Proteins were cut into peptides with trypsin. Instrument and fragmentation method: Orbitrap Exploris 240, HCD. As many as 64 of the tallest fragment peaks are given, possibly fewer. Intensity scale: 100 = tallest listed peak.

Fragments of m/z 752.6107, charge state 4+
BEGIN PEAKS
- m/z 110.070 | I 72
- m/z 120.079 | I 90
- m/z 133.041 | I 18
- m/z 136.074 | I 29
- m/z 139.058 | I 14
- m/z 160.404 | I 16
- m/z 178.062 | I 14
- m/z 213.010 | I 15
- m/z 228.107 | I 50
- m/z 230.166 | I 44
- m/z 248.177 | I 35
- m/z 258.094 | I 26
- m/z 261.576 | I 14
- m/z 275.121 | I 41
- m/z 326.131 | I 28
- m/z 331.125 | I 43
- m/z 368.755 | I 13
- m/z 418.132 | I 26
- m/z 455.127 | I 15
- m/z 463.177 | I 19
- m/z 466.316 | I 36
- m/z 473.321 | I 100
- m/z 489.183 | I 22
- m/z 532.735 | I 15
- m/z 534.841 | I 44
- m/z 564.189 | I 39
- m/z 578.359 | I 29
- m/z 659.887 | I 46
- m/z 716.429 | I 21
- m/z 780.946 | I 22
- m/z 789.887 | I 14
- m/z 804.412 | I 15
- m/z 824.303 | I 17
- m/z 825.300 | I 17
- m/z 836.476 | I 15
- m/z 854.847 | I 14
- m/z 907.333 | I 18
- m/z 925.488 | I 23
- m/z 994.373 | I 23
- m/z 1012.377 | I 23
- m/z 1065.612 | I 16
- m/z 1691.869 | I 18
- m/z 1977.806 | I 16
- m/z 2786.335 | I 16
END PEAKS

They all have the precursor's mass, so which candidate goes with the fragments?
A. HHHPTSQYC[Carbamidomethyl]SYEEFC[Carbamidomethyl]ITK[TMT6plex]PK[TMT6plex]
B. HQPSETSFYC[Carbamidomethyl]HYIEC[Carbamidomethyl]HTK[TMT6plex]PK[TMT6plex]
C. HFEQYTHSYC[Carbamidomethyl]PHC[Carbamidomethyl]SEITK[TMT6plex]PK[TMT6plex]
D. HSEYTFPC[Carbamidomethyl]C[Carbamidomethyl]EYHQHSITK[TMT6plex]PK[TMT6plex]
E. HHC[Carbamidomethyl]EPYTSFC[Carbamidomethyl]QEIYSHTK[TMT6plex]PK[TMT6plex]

Answer: E

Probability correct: 99%
Interpreted peaks: {"110.070": "imm(H)", "120.079": "imm(F)", "133.041": "imm(C(cam))", "136.074": "imm(Y)", "230.166": "cleaved tag", "275.121": "b2", "331.125": "b5++", "418.132": "int. C[Carbamidomethyl]QE", "463.177": "b7++", "466.316": "y4++", "473.321": "y2", "534.841": "y5++", "564.189": "b4", "578.359": "y6++", "659.887": "y7++", "716.429": "y8++", "780.946": "y9++", "824.303": "b6", "825.300": "b6 iso1", "907.333": "b7-H2O", "994.373": "b8-H2O", "1012.377": "b8"}